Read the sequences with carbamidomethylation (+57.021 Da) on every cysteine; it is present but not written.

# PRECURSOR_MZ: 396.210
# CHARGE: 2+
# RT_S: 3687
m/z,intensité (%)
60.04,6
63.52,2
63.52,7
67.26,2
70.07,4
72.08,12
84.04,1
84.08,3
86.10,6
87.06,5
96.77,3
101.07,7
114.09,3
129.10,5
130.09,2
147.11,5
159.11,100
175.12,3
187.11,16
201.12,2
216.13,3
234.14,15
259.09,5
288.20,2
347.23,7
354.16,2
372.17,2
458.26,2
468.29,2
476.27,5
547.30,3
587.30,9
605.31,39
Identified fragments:
y1: 147.11
y2: 234.14
y3: 347.23
y4: 476.27
y5: 605.31
b2: 187.11
y1-H2O: 129.10
y1-NH3: 130.09
y2-H2O: 216.13
y4-H2O: 458.26
y5-H2O: 587.30
a1: 60.04
a2: 159.11
internal LS: 201.12
internal EE: 259.09
internal EEL-H2O: 354.16
internal EEL: 372.17
imm V: 72.08
imm E-H2O: 84.04
imm K-NH3: 84.08
imm L/I: 86.10
Candidate peptides: {"SVEELSK": "99%"}
Theoretical neutral mass: 790.4072 Da
Bonds covered: 5 of 6
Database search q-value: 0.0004
Precursor neutral mass: 790.405 Da
Residues the ladder does not order: S1-V2

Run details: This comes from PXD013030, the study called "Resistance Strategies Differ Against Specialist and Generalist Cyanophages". The sample: organism: Synechococcus; treatment: cyanophage infection. Protease: trypsin. Fragmentation was carried out by HCD, with Q Exactive as the instrument.